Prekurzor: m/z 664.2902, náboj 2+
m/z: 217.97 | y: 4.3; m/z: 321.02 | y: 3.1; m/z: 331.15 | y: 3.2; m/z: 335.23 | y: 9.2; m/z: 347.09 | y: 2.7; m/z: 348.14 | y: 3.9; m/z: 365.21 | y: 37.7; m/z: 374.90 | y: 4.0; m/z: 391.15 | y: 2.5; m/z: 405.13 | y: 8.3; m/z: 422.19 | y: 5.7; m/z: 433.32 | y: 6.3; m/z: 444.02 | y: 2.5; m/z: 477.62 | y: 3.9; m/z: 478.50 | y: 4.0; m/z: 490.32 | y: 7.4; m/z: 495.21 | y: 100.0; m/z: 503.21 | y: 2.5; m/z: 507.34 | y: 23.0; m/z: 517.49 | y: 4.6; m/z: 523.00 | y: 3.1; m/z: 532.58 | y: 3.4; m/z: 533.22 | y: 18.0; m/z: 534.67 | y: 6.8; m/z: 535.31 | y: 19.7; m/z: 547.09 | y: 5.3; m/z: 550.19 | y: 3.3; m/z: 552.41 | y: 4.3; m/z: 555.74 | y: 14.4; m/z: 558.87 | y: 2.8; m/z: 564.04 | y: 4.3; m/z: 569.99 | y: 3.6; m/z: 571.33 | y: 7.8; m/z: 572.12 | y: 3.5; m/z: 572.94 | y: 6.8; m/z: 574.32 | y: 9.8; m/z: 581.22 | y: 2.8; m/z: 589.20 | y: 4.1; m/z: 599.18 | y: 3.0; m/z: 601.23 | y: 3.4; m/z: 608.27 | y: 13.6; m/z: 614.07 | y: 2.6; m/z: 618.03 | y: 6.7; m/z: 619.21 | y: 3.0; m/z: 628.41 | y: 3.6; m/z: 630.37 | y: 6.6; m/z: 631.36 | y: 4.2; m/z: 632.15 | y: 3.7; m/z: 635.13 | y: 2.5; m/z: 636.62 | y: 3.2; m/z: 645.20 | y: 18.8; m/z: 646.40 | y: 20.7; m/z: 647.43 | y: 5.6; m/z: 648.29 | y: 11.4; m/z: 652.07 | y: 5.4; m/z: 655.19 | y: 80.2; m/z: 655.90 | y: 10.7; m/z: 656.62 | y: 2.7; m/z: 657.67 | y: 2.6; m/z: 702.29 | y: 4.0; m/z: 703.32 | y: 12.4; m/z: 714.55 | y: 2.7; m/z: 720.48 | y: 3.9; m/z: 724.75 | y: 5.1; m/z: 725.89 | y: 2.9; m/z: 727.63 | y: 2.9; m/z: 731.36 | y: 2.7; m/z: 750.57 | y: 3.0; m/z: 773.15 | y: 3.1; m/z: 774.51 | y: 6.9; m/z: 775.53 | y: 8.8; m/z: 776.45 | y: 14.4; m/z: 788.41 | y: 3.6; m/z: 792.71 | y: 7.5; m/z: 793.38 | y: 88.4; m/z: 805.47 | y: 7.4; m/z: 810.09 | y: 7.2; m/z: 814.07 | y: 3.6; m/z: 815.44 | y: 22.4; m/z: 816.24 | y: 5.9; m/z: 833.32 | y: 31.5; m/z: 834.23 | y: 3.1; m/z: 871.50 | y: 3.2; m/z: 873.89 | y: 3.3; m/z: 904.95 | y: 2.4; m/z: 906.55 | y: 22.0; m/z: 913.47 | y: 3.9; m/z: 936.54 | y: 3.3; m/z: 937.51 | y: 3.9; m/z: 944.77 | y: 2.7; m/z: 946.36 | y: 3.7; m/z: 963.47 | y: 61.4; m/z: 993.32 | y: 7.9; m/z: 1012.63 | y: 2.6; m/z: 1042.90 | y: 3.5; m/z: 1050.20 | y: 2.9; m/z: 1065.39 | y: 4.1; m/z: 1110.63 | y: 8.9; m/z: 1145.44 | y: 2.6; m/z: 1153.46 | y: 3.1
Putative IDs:
1. C[+57.0215]GFGLQGIC[+57.0215]C[+57.0215]R (prob. 0.99)
Modified residues: carbamidomethylation on C1, carbamidomethylation on C9 and carbamidomethylation on C10 | Calculated mass: 1326.5631 Da | Mass error: +2.0 ppm | Matched intensity: 63% | Backbone bonds with an ion: 8 of 10
Peak labels:
m/z 335.23: y2
m/z 495.21: y3
m/z 608.27: y4
m/z 793.38: y6
m/z 906.55: y7
m/z 963.47: y8
m/z 1110.63: y9
m/z 555.74: y9^2
m/z 365.21: b3
m/z 422.19: b4
m/z 535.31: b5
m/z 720.48: b7
m/z 833.32: b8
m/z 1153.46: b10
m/z 648.29: y5-NH3
m/z 776.45: y6-NH3
m/z 347.09: b3-H2O
m/z 405.13: b4-NH3
m/z 646.40: b6-NH3
m/z 702.29: b7-H2O
m/z 703.32: b7-NH3
m/z 815.44: b8-H2O
m/z 805.47: a8
m/z 655.19: precursor-H2O^2
m/z 647.43: b6-NH3 isotope
m/z 816.24: b8-H2O isotope
m/z 834.23: b8 isotope

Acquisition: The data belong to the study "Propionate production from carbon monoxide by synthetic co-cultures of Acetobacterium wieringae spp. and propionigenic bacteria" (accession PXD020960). The study covers Acetobacterium wieringae and Anaerotignum neopropionicum DSM 3847. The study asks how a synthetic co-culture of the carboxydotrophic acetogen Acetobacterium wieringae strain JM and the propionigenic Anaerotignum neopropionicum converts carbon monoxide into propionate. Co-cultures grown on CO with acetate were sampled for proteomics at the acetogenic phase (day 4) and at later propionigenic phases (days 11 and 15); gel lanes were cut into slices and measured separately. Conditions of this sample: strain: Acetobacterium wieringae strain JM + Anaerotignum neopropionicum DSM 3847; material: cell pellet; treatment: carbon monoxide with 20 mM acetate; medium: basal medium with 1 mM formate, 0.1 g/L yeast extract, 20 mM acetate, CO/N2/CO2 (50:30:20) headspace; time: day 15; extract: SDS lysate, in-gel trypsin digest; fraction: gel slice 1. Proteolysis: trypsin. Instrument: LTQ Orbitrap, CID. Fragment tolerance: 0.5 m/z.